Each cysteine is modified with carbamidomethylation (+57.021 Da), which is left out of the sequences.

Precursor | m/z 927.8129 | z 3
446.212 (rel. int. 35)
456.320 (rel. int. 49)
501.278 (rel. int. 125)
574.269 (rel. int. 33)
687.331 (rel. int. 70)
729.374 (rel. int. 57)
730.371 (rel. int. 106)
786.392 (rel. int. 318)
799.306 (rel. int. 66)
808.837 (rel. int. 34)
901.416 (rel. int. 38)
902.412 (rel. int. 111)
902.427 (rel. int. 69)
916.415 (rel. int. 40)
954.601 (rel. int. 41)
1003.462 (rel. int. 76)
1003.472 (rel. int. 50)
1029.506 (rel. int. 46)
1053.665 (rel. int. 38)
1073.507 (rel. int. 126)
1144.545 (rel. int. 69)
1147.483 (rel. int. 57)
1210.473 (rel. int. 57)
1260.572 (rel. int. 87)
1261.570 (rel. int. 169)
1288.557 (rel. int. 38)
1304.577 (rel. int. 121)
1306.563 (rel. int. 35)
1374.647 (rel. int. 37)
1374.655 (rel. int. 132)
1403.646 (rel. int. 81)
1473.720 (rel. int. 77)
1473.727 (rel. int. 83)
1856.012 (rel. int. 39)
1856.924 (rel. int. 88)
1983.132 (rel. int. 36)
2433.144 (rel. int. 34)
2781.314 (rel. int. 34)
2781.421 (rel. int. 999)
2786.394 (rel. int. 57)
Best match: GCSDHEIPENAYIELVEQLKPIVK, low, 60%; else something unlisted, low, 40%
Neutral mass: 2780.417 Da
Peak labels: 456.320 (y4+) | 799.306 (b7+) | 954.601 (y8+) | 1053.665 (y9+) | 1210.473 (b11+) | 1983.132 (y17+) | 2781.421 (precursor+)

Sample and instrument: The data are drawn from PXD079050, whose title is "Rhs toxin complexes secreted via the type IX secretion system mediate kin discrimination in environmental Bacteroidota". The sample was prepared from Chryseobacterium nematophagum. The sample: material: culture supernatant (secreted proteins); time: overnight culture; extract: TCA precipitation. Protease for the digest: trypsin. Acquired on timsTOF HT.